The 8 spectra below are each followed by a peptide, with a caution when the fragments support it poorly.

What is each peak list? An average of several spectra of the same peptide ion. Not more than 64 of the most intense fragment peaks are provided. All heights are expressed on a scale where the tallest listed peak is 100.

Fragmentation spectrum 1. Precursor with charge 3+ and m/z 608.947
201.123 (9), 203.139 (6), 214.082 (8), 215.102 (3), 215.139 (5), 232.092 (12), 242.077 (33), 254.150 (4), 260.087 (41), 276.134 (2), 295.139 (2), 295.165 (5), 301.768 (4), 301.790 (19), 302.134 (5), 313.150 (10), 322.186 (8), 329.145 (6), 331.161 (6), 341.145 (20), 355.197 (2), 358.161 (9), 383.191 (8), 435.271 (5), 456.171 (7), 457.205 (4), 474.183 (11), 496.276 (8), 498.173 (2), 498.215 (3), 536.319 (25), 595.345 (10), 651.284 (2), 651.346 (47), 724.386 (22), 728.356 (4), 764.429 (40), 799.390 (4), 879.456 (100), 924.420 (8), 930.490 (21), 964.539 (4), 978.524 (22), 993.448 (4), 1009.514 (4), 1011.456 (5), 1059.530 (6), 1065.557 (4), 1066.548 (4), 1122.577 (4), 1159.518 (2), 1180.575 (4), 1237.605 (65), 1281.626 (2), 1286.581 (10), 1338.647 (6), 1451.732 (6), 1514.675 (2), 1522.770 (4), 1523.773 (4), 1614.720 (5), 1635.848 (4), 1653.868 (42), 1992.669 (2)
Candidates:
  H(+79.97)QNKDGSVDIDTLFR, probability 0.99
Modifications: phosphorylation on H1
Molecular formula: C74H118N23O29P
Theoretical neutral mass: 1823.8203 Da
Bond coverage: 10 of 14
Peak labels: int(VD) = 215.102; int(TL) = 215.139; int(DGS-H2O) = 242.077; int(DGS) = 260.087; int(SVD) = 302.134; y2 = 322.186; y3 = 435.271; y4 = 536.319; y5 = 651.346; y6 = 764.429; y7 = 879.456; y8 = 978.524; y9 = 1065.557; y9 13C = 1066.548; y10 = 1122.577; y11 = 1237.605

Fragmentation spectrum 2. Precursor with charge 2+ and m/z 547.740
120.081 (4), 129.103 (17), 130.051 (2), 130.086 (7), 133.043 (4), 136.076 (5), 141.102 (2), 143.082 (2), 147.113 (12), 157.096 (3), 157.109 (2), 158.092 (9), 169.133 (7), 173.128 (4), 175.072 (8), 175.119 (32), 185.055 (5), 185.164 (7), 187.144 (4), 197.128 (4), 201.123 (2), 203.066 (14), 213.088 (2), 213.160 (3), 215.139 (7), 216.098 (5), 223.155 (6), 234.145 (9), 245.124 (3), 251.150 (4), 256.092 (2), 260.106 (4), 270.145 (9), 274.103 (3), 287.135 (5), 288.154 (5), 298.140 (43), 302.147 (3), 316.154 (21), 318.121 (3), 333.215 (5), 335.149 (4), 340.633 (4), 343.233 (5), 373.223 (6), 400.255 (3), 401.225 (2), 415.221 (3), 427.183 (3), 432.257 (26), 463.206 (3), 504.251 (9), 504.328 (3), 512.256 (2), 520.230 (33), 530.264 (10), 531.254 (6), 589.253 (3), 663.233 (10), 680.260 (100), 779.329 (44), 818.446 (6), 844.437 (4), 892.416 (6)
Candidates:
  DSLVC(+57.02)GQC(+57.02)R, probability 0.99
Modifications: carbamidomethylation on C5 and carbamidomethylation on C8
Molecular formula: C41H71N15O16S2
Theoretical neutral mass: 1093.4645 Da
Bond coverage: 7 of 8
Peak labels: immonium C(cam) = 133.043; y1-H2O = 157.109; y1-NH3 = 158.092; int(SL-CO) = 173.128; a2 = 175.072; y1 = 175.119; b2-H2O = 185.055; int(LV-CO) = 185.164; int(SL) = 201.123; b2 = 203.066; int(LV) = 213.160; int(VC(+57.02)) = 260.106; a3 = 288.154; b3-H2O = 298.140; b3 = 316.154; y2-NH3 = 318.121; y2 = 335.149; y5(2+) = 340.633; b4 = 415.221; y3 = 463.206; y4 = 520.230; y5-NH3 = 663.233; y5 = 680.260; y6 = 779.329; y7 = 892.416

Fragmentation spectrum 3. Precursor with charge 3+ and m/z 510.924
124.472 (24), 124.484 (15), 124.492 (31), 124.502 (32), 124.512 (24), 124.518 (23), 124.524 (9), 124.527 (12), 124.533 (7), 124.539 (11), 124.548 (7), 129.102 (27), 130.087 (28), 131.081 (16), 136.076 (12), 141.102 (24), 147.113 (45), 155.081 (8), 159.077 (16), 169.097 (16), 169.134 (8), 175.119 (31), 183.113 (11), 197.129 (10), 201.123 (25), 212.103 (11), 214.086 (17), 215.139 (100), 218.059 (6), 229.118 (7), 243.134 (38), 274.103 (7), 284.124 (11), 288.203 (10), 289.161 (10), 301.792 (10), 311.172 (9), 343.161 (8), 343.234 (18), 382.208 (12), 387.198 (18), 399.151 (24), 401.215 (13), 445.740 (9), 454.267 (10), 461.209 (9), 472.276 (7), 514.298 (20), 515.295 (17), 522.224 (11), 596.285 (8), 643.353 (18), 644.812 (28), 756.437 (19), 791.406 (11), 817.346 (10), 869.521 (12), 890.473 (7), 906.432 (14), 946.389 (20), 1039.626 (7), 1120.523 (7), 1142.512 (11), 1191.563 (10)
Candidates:
  TGDGC(+58.01)GLLLQKPDR, probability 0.99
Modifications: carboxymethylation on C5
Molecular formula: C63H107N19O23S
Theoretical neutral mass: 1529.7508 Da
Bond coverage: 9 of 13
Peak labels: a2 = 131.081; b2 = 159.077; y1 = 175.119; b3 = 274.103; y3 = 387.198; y4 = 515.295; y5 = 643.353; y6 = 756.437; y7 = 869.521; y9 = 1039.626

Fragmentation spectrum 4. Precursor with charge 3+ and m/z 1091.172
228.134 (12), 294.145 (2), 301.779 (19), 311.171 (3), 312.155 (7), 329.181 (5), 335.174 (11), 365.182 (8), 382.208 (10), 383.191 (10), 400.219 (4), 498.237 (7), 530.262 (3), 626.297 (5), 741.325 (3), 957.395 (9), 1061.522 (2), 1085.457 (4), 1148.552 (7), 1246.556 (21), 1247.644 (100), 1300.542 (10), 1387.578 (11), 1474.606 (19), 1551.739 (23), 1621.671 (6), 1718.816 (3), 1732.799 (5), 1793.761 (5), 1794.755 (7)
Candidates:
  FYPFPTVNANKQATAFSSSQQDTDQYGMK, probability 0.90
Modifications: none
Molecular formula: C145H211N37O48S
Theoretical neutral mass: 3270.4928 Da
Bond coverage: 11 of 28
Peak labels: y3 = 335.174; y4 = 498.237; y5 = 626.297; y6 = 741.325; y8 = 957.395; y9 = 1085.457; y11 = 1300.542; y12 = 1387.578; y13 = 1474.606; y14 = 1621.671; y16 = 1793.761; y16 13C = 1794.755

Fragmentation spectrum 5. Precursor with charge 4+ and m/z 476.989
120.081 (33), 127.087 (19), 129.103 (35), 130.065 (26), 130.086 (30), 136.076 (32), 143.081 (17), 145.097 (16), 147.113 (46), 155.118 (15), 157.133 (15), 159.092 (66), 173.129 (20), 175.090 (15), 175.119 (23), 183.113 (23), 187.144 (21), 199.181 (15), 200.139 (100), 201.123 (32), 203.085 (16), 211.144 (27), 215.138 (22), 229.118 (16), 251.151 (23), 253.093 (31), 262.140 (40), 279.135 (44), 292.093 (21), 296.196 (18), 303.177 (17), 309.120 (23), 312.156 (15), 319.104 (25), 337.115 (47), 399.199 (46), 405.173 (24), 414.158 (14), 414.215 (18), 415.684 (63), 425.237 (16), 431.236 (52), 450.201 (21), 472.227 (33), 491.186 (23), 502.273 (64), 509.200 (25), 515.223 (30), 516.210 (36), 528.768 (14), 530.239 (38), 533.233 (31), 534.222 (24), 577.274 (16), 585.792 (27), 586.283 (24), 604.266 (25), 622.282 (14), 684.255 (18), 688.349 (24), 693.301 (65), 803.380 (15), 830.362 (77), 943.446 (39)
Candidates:
  QY(+44.99)ITALNIIHYMHDK, probability 0.99
Modifications: nitration on Y2
Molecular formula: C85H129N23O25S
Theoretical neutral mass: 1903.9251 Da
Bond coverage: 12 of 14
Peak labels: y1-H2O = 129.103; y1-NH3 = 130.086; immonium Y = 136.076; y1 = 147.113; int(IT-CO) = 187.144; int(IT) = 215.138; int(IH) = 251.151; int(HD) = 253.093; y2 = 262.140; a2 = 309.120; b2-H2O = 319.104; b2 = 337.115; y3 = 399.199; int(IHY) = 414.215; y6(2+) = 415.684; b3 = 450.201; y7(2+) = 472.227; y8(2+) = 528.768; y4 = 530.239; b4-H2O = 533.233; b4-NH3 = 534.222; y9-NH3(2+) = 577.274; y9(2+) = 585.792; y9(2+) 13C = 586.283; b5 = 622.282; b11(2+) = 688.349; y5 = 693.301; y6 = 830.362; y7 = 943.446

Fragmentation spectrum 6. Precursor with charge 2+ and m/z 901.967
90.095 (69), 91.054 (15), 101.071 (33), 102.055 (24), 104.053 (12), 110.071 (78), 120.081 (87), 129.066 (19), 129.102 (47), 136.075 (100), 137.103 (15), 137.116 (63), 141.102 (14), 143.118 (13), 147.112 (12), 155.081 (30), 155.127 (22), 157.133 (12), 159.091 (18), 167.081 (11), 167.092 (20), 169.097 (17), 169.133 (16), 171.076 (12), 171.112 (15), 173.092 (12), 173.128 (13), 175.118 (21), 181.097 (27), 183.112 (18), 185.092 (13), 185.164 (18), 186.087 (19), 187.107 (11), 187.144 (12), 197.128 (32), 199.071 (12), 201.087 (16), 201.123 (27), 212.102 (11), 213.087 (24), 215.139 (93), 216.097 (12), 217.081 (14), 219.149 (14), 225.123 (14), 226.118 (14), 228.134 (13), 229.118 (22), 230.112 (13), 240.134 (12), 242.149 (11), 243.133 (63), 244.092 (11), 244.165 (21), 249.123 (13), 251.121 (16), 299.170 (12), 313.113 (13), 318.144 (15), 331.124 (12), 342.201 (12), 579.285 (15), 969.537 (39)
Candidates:
  EIVFTSGATESDNLAIK(+8.01), probability 0.60
Peak labels: a1 = 102.055; immonium F = 120.081; y1-H2O = 137.116; y1 = 155.127; int(GAT-H2O) = 212.102; a2 = 215.139; int(SGA) = 216.097; b2-H2O = 225.123; int(GAT) = 230.112; b2 = 243.133; int(NLA) = 299.170; b3 = 342.201

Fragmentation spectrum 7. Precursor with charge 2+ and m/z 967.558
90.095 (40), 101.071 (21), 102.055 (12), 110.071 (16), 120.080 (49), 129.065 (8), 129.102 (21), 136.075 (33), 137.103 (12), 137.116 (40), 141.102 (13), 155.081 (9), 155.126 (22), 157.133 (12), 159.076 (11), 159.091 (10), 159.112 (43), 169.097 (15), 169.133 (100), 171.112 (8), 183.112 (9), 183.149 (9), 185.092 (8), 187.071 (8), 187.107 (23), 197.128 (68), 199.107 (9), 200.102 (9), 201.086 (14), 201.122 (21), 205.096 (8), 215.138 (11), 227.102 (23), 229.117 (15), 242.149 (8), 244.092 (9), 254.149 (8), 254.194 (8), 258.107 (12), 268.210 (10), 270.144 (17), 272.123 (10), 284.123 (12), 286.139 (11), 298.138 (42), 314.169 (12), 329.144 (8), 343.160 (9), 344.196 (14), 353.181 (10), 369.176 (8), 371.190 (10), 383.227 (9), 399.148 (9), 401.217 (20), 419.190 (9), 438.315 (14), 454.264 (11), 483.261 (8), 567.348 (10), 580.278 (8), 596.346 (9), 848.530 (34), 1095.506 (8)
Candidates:
  SSIPVFGVDALPEALALVK(+8.01), probability 0.60
Peak labels: immonium E = 102.055; immonium F = 120.080; y1-H2O = 137.116; y1 = 155.126; y2 = 254.194; b3-H2O = 270.144; y4 = 438.315; y8 = 848.530

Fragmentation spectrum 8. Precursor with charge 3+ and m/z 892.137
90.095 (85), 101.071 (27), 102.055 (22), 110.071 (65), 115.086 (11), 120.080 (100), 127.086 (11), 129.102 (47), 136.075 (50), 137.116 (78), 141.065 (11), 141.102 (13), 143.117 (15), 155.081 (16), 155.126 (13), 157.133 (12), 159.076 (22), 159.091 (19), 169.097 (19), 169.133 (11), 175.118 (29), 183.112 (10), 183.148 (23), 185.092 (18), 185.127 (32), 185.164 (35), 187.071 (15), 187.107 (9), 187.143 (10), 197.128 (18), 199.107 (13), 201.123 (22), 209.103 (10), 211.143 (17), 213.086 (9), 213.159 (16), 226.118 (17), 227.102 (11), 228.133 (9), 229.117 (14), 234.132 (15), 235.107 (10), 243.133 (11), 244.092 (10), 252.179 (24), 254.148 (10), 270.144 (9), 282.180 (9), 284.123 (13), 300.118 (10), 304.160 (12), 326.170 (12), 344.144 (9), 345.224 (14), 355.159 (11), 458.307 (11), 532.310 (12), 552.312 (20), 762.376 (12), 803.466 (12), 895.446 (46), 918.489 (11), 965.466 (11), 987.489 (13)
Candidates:
  KGNANVVFFDGITAGEK(+8.01)DFSTLVAR(+10.01), probability 0.60
Peak labels: immonium E = 102.055; immonium F = 120.080; b2-NH3 = 169.097; y1 = 185.127; b5(2+) = 243.133; y7 = 803.466; y8 = 918.489; y18-H2O(2+) = 987.489

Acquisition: The origin of the sample is Escherichia coli. Ions fragmented via HCD.